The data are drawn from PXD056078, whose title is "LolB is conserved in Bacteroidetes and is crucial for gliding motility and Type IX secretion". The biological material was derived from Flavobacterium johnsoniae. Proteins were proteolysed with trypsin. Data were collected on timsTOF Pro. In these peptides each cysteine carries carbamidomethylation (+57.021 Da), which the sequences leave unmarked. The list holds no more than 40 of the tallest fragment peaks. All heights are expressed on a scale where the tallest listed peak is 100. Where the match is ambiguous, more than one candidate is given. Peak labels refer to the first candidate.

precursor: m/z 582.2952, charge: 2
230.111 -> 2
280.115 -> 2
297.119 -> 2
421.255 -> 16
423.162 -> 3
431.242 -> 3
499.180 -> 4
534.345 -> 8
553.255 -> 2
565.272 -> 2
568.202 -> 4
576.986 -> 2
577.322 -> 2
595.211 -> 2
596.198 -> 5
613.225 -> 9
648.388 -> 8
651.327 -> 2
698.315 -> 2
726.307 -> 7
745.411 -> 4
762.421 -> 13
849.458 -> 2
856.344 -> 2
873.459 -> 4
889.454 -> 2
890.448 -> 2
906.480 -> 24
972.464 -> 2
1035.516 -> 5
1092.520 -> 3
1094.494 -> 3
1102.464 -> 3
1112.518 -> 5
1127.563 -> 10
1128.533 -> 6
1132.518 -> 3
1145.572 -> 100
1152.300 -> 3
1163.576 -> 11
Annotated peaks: 421.255 (y3 +FVR), 534.345 (y4 +I), 648.388 (y5 +N), 762.421 (y6 +N), 849.458 (y7 +S), 906.480 (y8 +G), 1035.516 (y9 +E), 745.411 (y6-NH3), 889.454 (y8-NH3), 297.119 (b3-H2O), 499.180 (b5-NH3), 613.225 (b6-NH3), 726.307 (b7-NH3), 230.111 (a2), 1163.576 (precursor)
Top hit: QEGSNNIFVR 99%
Modifications: none; Elemental formula: C49H78N16O17; Precursor mass error: +2.4 ppm; Share of listed intensity explained: 40%; Bonds covered: 7 of 9